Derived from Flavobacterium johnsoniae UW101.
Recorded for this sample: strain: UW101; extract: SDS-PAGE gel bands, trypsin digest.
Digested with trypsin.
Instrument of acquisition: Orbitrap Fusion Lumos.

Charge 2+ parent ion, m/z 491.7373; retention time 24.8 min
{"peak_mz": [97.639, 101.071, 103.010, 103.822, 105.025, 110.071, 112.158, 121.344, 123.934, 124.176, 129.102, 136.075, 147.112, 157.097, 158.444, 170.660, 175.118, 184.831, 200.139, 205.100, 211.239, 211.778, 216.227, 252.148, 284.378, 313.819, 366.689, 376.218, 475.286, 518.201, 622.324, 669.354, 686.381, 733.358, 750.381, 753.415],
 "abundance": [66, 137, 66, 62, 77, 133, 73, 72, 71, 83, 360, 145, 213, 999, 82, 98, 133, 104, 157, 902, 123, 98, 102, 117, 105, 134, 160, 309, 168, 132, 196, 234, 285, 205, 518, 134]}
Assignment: TMQM[+15.9949]VGATK
Estimated confidence: 99%
Modified residues: oxidation on M4 | Elemental formula: C39H71N11O14S2 | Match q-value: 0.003 | Protein's organism: Flavobacterium johnsoniae | Neutral mass: 981.460 Da | Residues whose order the peaks leave open: T1-M2, G6-T8
Ion assignments:
imm Q: 101.07
y1-H2O: 129.10
y1: 147.11
a2: 205.10
y7-H2O(2+): 366.69
y4: 376.22
y5: 475.29
y6: 622.32
y7-CH4SO: 686.38
y7-NH3: 733.36
y7: 750.38